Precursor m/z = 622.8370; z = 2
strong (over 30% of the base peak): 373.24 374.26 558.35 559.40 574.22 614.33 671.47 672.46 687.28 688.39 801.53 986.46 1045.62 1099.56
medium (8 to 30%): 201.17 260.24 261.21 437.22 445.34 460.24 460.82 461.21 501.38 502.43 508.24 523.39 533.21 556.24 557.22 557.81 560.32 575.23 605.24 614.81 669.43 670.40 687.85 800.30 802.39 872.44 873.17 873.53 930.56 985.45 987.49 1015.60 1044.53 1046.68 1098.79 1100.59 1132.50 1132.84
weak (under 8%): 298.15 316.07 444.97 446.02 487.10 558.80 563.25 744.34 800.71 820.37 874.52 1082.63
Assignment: LSDEEIGQLLK [0.99]
Modified residues: none; Formula: C54H93N13O20; Theoretical neutral mass: 1243.6660 Da; Share of listed intensity explained: 29%; Bonds covered: 8 of 10; Protein: Uncharacterized protein (AB1Y20_018161, A0AB34JRH9); Species: Prymnesium parvum; Order taken from the database: L1-S2, L10-K11
Assigned peaks:
- b2, 201.17
- y2, 260.24
- b3-H2O, 298.15
- b3, 316.07
- y3, 373.24
- b4, 445.34
- y4, 501.38
- b5-H2O, 556.24
- y5, 558.35
- b5, 574.22
- y6, 671.47
- b6, 687.28
- b7, 744.34
- b8, 872.44
- b9, 985.45
- y9, 1044.53

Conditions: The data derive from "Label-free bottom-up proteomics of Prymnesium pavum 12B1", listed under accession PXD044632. Species sampled: Prymnesium parvum. Recorded for this sample: strain: 12B1; material: lyophilized cell pellet; extract: tryptic peptides (urea/SDS lysate). Proteolysis was carried out with trypsin. How were the spectra acquired? On Orbitrap Fusion, using CID. Fragment m/z values are accurate only to about 0.5.